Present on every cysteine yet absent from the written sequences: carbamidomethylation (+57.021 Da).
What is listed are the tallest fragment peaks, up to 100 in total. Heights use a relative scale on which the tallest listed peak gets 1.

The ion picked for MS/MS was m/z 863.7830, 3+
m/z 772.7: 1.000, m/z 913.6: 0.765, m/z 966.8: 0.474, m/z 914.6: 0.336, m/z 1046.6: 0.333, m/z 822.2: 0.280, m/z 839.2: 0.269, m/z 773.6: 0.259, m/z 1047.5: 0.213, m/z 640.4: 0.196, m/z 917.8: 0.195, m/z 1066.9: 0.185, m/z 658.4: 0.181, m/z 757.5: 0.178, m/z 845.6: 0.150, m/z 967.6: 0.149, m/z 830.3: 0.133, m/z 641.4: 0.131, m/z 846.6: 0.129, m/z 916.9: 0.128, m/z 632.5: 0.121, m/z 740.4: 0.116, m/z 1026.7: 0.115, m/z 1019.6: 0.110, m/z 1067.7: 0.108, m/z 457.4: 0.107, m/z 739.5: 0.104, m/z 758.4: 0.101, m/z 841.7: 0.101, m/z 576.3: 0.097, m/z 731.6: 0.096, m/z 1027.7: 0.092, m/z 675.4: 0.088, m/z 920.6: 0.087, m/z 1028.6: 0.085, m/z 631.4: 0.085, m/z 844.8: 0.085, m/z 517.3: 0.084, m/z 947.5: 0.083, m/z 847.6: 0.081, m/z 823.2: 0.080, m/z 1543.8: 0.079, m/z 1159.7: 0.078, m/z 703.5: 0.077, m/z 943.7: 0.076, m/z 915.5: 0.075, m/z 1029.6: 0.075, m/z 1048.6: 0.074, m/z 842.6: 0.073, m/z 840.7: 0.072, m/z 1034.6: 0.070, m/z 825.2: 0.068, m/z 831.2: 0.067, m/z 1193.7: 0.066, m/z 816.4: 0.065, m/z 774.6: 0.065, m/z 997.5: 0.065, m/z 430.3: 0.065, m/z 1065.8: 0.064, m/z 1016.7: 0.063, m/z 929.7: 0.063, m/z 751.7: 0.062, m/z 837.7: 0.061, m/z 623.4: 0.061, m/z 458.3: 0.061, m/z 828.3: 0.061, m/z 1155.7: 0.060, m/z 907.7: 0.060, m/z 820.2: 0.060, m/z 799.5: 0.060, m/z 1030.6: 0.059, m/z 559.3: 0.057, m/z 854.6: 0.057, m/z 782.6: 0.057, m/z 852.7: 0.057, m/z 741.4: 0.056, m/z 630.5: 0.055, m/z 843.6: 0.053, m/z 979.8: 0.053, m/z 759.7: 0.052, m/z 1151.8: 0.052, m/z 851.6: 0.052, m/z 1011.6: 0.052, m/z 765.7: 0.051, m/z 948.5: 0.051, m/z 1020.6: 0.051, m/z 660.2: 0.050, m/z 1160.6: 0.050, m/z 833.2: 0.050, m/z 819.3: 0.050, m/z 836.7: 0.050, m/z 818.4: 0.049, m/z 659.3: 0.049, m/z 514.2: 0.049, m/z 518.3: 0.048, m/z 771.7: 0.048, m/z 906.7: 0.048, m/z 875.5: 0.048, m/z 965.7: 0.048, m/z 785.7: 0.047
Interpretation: DDNITVVW[Trp->Kynurenin]VPGAYELPLATEALAK (prob. 90%)
Calculated mass: 2588.3374 Da; Precursor mass error: -3.9 ppm; Backbone bonds with an ion: 11 of 23; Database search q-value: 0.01
Identified fragments:
632.5  y6
703.5  y7 +A
913.6  y9 +PL
457.4  y9^2+
1026.7  y10 +L
1155.7  y11 +E
1543.8  y15
772.7  y15^2+
822.2  y16^2+ +V
916.9  y17^2+ +W[Trp->Kynurenin]
966.8  y18^2+ +V
1066.9  y20^2+ +TV
559.3  b5
658.4  b6 +V
757.5  b7 +V
947.5  b8 +W[Trp->Kynurenin]
1046.6  b9 +V
839.2  b15^2+
799.5  y8-NH3
640.4  b6-H2O
739.5  b7-H2O
740.4  b7-NH3
659.3  b6 iso1
741.4  b7-NH3 iso1
758.4  b7 iso1
914.6  y9 iso1
948.5  b8 iso1
1027.7  y10 iso1
1047.5  b9 iso1

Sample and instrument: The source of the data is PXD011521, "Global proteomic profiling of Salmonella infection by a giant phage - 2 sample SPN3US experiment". Enzyme: trypsin. The instrument used was LTQ Orbitrap Velos. Fragment m/z values are accurate only to about 0.5.